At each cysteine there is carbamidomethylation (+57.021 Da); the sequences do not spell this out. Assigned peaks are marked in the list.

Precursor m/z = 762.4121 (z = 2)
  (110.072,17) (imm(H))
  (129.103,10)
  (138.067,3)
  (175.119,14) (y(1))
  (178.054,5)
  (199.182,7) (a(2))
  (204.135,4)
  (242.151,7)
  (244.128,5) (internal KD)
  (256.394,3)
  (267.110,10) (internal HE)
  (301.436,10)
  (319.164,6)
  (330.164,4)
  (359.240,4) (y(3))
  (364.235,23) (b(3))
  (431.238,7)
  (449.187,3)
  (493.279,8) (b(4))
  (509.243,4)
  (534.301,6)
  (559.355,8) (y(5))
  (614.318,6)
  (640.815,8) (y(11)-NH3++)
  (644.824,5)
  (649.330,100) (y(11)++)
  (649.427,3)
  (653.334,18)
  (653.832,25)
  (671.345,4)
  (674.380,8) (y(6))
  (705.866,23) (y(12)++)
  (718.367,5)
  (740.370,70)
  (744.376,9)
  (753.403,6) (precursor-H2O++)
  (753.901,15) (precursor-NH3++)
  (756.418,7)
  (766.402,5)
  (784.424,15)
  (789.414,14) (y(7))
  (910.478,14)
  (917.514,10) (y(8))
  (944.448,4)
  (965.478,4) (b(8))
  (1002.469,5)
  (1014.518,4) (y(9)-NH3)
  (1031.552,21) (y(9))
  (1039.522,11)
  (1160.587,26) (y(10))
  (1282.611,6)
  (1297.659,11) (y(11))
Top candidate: ILHENKDDVTALR
Conf.: secure
Chemical formula: C65H110N20O22
Mass error: -0.5 ppm
Explained intensity: 55%
Source protein: Signal recognition particle subunit SRP72 (srp72, A0AC58H971)
Species: Danio rerio
Observed mass: 1522.810 Da
Stretches of unproven order: V9-T10, A11-L12

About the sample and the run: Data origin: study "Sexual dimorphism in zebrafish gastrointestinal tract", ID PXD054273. Sample origin: Danio rerio. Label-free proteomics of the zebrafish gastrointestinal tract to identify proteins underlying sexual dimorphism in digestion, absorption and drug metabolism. Experimental condition: material: gastrointestinal tract. Cleaved with trypsin. Setup: Q Exactive HF, HCD.